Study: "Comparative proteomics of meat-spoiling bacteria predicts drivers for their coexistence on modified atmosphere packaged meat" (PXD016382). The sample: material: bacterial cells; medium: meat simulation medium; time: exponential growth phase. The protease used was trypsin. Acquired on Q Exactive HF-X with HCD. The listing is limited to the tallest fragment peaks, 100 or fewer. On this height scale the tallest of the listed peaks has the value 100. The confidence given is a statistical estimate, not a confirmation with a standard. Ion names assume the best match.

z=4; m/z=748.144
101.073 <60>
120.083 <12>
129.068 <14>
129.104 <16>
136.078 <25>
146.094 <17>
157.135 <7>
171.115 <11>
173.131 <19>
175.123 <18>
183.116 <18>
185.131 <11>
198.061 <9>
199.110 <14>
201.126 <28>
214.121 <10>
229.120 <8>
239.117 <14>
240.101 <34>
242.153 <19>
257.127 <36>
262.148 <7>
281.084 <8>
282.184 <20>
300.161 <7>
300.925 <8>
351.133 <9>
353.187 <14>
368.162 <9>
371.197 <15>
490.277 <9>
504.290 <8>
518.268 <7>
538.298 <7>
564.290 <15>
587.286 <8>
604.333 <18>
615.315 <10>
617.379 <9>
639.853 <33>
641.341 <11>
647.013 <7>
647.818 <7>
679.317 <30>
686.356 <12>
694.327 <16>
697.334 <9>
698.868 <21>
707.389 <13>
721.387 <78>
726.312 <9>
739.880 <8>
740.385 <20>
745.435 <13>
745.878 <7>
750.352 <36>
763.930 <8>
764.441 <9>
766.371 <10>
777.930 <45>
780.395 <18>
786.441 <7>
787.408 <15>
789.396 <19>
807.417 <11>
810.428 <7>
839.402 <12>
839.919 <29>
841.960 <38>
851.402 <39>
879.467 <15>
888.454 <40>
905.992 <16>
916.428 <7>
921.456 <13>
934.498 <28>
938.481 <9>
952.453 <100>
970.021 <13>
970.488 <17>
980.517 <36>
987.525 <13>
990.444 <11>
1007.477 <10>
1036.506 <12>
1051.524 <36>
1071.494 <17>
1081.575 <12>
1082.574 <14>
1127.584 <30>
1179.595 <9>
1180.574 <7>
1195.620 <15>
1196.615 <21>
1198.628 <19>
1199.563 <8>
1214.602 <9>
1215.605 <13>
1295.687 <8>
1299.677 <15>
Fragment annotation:
175.12	y1
564.29	y4
679.32	y5
750.35	y6
851.40	y7
952.45	y8
1051.52	y9
1179.60	y10
229.12	b2
504.29	b4
617.38	b5
745.44	b6
490.28	b8++
604.33	b10++
639.85	b11++
721.39	b12++
777.93	b13++
841.96	b14++
905.99	b15++
970.02	b16++
647.01	b16+++
615.32	y5-CH4SO
686.36	y6-CH4SO
787.41	y7-CH4SO
888.45	y8-CH4SO
987.53	y9-CH4SO
201.13	a2
300.16	int EVA
101.07	immonium Q
120.08	immonium F
136.08	immonium Y
Top candidate: IDKFLQPHEVAYLQQQVTTADEM(ox)LR, probability 0.99
Intensity explained: 46%
Bonds covered: 18 of 24
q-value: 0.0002
Taxon: Carnobacterium maltaromaticum
Measured neutral mass: 2988.547 Da